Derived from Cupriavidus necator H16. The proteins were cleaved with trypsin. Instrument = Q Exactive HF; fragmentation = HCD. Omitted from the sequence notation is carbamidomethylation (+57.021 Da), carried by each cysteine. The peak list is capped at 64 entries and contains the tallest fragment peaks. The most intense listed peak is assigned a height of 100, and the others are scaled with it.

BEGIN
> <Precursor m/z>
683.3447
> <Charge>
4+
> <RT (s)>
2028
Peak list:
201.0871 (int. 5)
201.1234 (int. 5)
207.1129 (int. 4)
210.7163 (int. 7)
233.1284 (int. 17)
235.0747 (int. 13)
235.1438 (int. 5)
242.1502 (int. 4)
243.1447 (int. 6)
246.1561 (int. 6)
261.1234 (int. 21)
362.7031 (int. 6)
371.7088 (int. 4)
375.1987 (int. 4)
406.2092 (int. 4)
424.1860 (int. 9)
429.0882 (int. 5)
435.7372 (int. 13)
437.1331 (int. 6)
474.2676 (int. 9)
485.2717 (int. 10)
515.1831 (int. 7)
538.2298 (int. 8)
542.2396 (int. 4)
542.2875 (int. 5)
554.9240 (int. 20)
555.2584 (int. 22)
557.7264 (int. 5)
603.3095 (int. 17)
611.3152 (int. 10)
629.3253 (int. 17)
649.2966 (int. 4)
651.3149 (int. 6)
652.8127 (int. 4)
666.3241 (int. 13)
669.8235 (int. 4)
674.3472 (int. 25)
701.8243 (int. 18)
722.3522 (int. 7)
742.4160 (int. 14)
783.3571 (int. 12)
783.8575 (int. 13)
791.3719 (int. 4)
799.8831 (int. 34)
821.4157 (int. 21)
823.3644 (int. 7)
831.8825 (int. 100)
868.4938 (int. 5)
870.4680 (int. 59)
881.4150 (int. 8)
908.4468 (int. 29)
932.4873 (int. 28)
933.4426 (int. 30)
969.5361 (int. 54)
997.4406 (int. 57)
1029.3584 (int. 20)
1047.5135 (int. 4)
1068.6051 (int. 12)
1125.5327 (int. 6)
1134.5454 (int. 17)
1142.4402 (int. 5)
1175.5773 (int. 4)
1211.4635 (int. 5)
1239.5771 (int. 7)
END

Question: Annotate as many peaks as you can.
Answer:
y4 542.2396
y8 997.4406
y9 1125.5327
y10 1239.5771
y11^2 701.8243
y12^2 783.3571
y13^2 831.8825
y13^3 554.9240
y14^2 881.4150
b6 542.2875
b7 629.3253
b8 742.4160
b8^2 371.7088
b9 870.4680
b9^2 435.7372
b10 969.5361
b10^2 485.2717
b11 1068.6051
y8-CH4SO 933.4426
y10-CH4SO 1175.5773
y11-CH4SO^2 669.8235
y13-CH4SO^2 799.8831
y13-NH3^2 823.3644
b7-H2O 611.3152
b8-H2O^2 362.7031
internal SL 201.1234
internal PY-CO 233.1284
internal LQ 242.1502
internal NK 243.1447
internal PY 261.1234
internal YNK 406.2092
internal PYY 424.1860
internal PYYN 538.2298
internal PYYNK 666.3241
y13^3 13C 555.2584
y12^2 13C 783.8575

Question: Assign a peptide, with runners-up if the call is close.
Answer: KVGADASLQVVPYYNKPTQEGM[Oxidation]YR (0.99)
Another precursor seems to contribute: AEM[Oxidation]GEHDENISFAEVEAR (3+, m/z 683.97): b2 201.0871, y2 246.1561, y3 375.1987, y4 474.2676, y5 603.3095, y6 674.3472, y7 821.4157, y8 908.4468, b9 1029.3584, b10 1142.4402